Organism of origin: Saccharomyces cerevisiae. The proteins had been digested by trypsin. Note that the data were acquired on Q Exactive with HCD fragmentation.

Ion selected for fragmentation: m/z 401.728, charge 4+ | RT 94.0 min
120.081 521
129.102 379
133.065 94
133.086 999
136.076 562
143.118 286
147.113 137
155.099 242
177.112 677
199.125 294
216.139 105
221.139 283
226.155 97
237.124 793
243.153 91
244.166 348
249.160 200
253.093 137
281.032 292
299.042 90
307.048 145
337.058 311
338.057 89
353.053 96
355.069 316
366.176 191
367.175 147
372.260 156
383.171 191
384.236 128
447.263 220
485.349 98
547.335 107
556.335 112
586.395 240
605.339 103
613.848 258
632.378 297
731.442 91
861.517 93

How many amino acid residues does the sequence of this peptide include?
Residue count: 13.

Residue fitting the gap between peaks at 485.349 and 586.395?
The separation is 101.046, consistent with threonine (T) at residue mass 101.048.

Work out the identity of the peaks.
147.113 y1, 244.166 y2, 372.260 y3, 485.349 y4, 586.395 y5, 861.517 y7, 556.335 y9^2, 613.848 y10^2, 447.263 y11^3, 129.102 y1-H2O, 226.155 y2-H2O, 547.335 y9-H2O^2, 605.339 y10-NH3^2, 237.124 a2, 366.176 internal IDH, 120.081 immonium F, 136.076 immonium Y

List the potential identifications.
TYIDHLFQTIKPK
Estimated probability: 99%

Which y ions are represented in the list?
y1, y2, y3, y4, y5, y7, y9, y10 and y11.